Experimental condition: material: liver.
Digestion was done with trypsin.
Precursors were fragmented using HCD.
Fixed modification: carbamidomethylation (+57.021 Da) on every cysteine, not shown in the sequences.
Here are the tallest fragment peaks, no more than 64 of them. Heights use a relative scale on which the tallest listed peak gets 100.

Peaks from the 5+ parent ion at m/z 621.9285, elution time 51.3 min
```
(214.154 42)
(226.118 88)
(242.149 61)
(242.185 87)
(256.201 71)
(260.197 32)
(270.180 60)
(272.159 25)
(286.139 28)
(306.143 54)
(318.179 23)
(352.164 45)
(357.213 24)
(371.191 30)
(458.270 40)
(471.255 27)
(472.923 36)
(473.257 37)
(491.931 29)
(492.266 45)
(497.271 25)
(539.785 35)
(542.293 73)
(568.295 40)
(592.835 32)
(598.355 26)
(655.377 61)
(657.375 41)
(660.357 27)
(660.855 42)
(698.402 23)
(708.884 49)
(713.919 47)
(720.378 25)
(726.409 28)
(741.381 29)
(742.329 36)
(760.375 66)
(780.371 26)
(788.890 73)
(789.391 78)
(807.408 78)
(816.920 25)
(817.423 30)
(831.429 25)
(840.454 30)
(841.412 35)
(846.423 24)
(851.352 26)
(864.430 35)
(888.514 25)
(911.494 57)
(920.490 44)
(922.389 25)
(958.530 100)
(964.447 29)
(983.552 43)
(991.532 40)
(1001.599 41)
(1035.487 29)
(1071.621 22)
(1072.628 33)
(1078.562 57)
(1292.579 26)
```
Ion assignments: no ion series assigned
Hits: no confident match